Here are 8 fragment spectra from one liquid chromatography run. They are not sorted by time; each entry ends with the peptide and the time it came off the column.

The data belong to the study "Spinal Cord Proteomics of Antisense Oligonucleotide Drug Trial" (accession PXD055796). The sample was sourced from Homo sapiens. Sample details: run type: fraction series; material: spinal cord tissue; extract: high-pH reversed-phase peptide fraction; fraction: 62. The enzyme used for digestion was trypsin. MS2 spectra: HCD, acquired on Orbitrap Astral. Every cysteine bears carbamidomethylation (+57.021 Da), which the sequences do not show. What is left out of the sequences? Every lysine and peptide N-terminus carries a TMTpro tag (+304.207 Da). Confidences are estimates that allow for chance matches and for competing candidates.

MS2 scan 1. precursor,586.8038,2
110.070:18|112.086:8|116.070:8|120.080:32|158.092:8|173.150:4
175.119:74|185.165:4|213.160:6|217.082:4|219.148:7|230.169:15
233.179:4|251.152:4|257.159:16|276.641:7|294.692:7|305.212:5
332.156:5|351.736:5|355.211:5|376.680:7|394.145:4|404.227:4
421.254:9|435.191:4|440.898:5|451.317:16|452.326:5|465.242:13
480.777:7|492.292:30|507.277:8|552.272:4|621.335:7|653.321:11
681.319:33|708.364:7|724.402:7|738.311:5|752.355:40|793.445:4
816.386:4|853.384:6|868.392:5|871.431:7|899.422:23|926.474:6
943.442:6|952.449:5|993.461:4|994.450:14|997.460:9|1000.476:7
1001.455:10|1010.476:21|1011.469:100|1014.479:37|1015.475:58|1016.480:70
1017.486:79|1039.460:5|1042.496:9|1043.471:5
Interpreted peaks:
y1	175.119
b4	752.355
b3	681.319
Imm-F	120.080
y4	492.292
b5	899.422
y2-17	257.159
b1	465.242
a3	653.321
y3	421.254
y1-17	158.092
Imm-R-17	112.086
y6	708.364
a5	871.431
y5	621.335
whole tag	305.212
b2	552.272
y3-17	404.227
Sequences that fit:
* CSEAFVR, firm
RT (min): 2.1

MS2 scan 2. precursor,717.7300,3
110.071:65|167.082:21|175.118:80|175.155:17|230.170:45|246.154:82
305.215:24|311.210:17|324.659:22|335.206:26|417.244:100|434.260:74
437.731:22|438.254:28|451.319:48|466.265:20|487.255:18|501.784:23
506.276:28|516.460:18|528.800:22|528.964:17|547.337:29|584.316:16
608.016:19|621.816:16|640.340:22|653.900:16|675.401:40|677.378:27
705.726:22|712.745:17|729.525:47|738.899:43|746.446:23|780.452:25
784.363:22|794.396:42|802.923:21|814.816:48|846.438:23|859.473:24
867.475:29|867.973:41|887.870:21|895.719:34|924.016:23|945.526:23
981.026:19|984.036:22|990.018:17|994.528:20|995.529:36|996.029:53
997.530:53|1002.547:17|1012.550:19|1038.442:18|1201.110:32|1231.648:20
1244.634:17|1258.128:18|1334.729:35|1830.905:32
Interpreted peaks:
y3	417.244
y1	175.118
b1	434.260
y11^2	738.899
b11^2	867.973
b3	675.401
y9	1334.729
b2	547.337
whole tag	305.215
y13^2	859.473
b4	746.446
y12^2	802.923
b7^2	653.900
Sequences that fit:
* ELQAAGKSPEDLER, firm
RT (min): 4.0

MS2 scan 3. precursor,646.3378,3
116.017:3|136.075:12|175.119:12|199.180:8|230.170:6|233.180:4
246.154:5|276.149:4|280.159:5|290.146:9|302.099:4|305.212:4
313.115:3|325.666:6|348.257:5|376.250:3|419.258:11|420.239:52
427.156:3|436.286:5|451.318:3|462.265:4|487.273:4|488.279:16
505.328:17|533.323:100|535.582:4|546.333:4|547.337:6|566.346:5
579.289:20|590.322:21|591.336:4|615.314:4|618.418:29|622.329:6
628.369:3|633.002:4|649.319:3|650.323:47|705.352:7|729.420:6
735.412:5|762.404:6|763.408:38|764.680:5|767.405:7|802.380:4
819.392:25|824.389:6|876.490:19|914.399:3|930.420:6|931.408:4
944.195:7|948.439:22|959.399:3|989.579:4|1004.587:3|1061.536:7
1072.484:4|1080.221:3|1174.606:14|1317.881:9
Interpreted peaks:
b3	650.323
b4	763.408
y7	819.392
y8	948.439
y5	590.322
b2	579.289
b5	876.490
y10	1174.606
y1	175.119
b1	419.258
y6	705.352
y9	1061.536
y8-18	930.420
a3	622.329
a4	735.412
y8-17	931.408
whole tag	305.212
y7-17	802.380
b6	989.579
y4	462.265
Sequences that fit:
* NCAILIENDQSISR, firm
RT (min): 5.7

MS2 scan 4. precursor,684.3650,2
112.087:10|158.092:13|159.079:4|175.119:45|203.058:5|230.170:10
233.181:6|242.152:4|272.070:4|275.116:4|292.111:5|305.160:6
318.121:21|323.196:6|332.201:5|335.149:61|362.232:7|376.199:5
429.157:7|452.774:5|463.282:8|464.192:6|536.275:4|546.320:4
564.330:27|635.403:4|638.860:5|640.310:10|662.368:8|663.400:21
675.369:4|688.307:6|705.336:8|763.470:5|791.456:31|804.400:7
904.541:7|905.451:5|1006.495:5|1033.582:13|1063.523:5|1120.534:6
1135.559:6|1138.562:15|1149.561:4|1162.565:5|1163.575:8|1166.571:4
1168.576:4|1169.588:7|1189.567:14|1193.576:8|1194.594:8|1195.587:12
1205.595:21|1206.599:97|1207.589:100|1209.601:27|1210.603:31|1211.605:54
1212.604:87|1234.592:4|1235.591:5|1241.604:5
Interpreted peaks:
y2	335.149
y1	175.119
b5	791.456
b3	564.330
b4	663.400
y2-17	318.121
b7	1033.582
y1-17	158.092
Imm-R-17	112.087
y5	705.336
b2	463.282
b6	904.541
b1	362.232
y6	804.400
y5-17	688.307
y3	464.192
y8	1006.495
y7	905.451
b3-18	546.320
a4	635.403
Sequences that fit:
* GTTVQLECR, firm
RT (min): 2.2

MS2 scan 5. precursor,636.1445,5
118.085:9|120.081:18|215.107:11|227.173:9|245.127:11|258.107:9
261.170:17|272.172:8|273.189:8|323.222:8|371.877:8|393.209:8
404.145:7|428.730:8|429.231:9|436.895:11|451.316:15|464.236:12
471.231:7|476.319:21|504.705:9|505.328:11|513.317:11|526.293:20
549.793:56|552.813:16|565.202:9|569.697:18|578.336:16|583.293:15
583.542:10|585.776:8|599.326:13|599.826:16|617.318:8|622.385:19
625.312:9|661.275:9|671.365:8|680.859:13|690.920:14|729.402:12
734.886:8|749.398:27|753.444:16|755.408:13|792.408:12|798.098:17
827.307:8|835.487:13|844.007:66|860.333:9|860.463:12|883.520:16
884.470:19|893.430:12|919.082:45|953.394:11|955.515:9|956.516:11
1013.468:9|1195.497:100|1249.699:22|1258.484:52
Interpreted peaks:
b7^2	549.793
int(PPFLFF)	749.398
y10-17^2	526.293
y8	884.470
Imm-F	120.081
y11-17^2	599.826
b9^2	680.859
b8^2	599.326
b4	755.408
y15^2	860.463
b10^2	729.402
b2	513.317
y9 M+1	956.516
y9	955.515
y7^2	393.209
y2	272.172
y5	671.365
b5^2	428.730
Sequences that fit:
* AHQNTLEVYPPFLFFLAVGGVYHPR, firm
RT (min): 15.9

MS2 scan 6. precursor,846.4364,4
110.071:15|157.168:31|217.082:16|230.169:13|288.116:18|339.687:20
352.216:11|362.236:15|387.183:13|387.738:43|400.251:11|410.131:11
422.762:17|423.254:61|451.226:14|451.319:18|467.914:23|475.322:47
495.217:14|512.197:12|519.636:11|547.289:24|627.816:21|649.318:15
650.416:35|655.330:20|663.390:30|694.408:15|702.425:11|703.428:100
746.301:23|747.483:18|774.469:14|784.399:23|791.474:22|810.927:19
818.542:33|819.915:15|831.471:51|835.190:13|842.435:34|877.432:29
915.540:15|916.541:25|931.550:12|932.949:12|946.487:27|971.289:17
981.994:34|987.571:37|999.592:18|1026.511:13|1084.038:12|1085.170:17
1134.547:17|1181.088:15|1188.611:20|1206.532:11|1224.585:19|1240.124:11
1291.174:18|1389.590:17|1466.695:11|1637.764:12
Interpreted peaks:
b4	703.428
y4	831.471
b2	475.322
b8	987.571
y14-18^2	981.994
y12^2	877.432
y5	946.487
b7	916.541
y10^2	784.399
y7	1188.611
y11-18^2	810.927
int(TDA)	288.116
y1	451.319
y17^2	1134.547
int(TD)	217.082
y11^2	819.915
Imm-H	110.071
b1	362.236
y3	694.408
b5	774.469
int(ALEH)	451.226
int(HLED)	495.217
y15^2	1026.511
int(TDAV)	387.183
y16^2	1084.038
y13-17^2	932.949
b25^2	1466.695
Sequences that fit:
* GLIDAAAAQTDAVQDALEHLEDHQDK, firm
RT (min): 13.5

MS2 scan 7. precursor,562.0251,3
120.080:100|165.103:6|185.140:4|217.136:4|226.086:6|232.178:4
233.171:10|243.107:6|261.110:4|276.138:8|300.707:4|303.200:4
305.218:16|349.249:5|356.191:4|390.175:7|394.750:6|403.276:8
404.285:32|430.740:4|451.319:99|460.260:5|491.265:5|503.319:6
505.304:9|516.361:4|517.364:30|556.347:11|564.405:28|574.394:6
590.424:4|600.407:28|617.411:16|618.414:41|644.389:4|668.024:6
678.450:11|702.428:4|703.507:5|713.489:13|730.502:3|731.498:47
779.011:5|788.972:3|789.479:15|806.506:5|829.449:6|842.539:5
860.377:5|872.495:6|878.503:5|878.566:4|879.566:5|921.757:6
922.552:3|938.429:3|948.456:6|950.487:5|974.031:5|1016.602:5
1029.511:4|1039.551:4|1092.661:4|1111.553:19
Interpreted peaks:
Imm-F	120.080
y1	451.319
b4	731.498
b3	618.414
b1	404.285
b2	517.364
y2	564.405
b3-18	600.407
y4-17	789.479
b4-18	713.489
precursor-17^3	556.347
y3	678.450
int(FQN)	390.175
int(QN)	243.107
a4	703.507
precursor^2	842.539
y4	806.506
a3	590.424
b5	878.566
int(QNI)	356.191
Sequences that fit:
* VLTLFQNIK, firm
RT (min): 14.0

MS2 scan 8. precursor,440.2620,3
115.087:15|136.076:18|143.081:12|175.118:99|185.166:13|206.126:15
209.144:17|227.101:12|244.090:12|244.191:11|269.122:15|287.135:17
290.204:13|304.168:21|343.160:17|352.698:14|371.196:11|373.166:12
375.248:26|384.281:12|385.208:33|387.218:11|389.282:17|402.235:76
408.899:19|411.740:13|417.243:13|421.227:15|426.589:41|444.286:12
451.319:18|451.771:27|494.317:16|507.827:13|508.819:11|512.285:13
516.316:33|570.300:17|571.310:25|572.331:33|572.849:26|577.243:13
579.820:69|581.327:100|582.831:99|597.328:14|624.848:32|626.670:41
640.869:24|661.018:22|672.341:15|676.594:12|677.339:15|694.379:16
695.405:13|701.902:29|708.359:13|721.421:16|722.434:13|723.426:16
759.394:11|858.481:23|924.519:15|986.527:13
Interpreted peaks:
y1	175.118
b4^2	402.235
y4	516.316
b5^2	451.771
y7	858.481
y2-17	287.135
int(VQD)	343.160
y7-17^2	421.227
y3	417.243
y6-18^2	371.196
y6	759.394
Sequences that fit:
* RVQDVIER, good
RT (min): 1.9